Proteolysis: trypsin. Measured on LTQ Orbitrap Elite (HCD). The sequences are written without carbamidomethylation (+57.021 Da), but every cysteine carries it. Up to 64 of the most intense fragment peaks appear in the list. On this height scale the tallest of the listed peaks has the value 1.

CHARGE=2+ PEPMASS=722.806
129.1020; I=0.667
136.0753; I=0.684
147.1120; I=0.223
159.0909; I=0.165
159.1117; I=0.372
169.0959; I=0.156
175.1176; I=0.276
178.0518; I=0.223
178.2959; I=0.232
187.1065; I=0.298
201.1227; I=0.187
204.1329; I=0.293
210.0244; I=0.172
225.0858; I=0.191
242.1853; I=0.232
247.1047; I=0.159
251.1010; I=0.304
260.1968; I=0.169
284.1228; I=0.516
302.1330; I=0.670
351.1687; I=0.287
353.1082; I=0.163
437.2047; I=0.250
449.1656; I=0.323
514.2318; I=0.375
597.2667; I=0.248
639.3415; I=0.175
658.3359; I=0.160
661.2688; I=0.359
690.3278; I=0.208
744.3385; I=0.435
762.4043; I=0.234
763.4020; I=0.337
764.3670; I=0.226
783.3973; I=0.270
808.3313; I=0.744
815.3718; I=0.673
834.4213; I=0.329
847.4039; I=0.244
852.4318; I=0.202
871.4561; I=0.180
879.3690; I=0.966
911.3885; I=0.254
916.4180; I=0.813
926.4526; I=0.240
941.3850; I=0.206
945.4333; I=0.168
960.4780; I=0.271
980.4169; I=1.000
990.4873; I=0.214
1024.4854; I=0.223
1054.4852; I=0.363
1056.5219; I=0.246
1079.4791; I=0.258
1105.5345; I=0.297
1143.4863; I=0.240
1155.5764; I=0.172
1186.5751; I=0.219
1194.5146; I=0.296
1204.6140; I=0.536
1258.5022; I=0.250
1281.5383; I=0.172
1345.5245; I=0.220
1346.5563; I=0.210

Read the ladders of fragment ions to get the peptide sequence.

Neutral precursor mass: 1443.597 Da, from m/z 722.806 at charge 2+.

y series, read from the C-terminus, starting from water plus a proton (19.018):
y1 147.1120: +128.0942 = K
y2 204.1329: +57.0209 = G
y3 351.1687: +147.0358 = M(+15.99)
y4 514.2318: +163.0631 = Y
y5 661.2688: +147.0370 = M(+15.99)
y6 808.3313: +147.0625 = F
y7 879.3690: +71.0377 = A
y8 980.4169: +101.0479 = T
y9 1143.4863: +163.0694 = Y
y10 1258.5022: +115.0159 = D
y11 1345.5245: +87.0223 = S
What remains between the final y ion and the whole peptide (MH+)? 99.08 = V

Reading from the N-terminal end, the b series starts at a proton (1.007):
b 187.1065: +186.0992 = possibly W, or S + V (order not shown)
b 302.1330: +115.0265 = D

Matched to VSDYTAFM[Oxidation]YM[Oxidation]GK, 1443.605 Da calc.

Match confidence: 99%
Ions assigned: 129.1020 [y1-18]; 136.0753 [imm. Y]; 147.1120 [y1]; 159.1117 [a2]; 169.0959 [b2-18]; 187.1065 [b2]; 204.1329 [y2]; 284.1228 [b3-18]; 302.1330 [b3]; 351.1687 [y3]; 514.2318 [y4]; 597.2667 [y5-64]; 661.2688 [y5]; 744.3385 [y6-64]; 808.3313 [y6]; 815.3718 [y7-64]; 879.3690 [y7]; 916.4180 [y8-64]; 980.4169 [y8]; 1079.4791 [y9-64]; 1143.4863 [y9]; 1194.5146 [y10-64]; 1258.5022 [y10]; 1281.5383 [y11-64]; 1345.5245 [y11]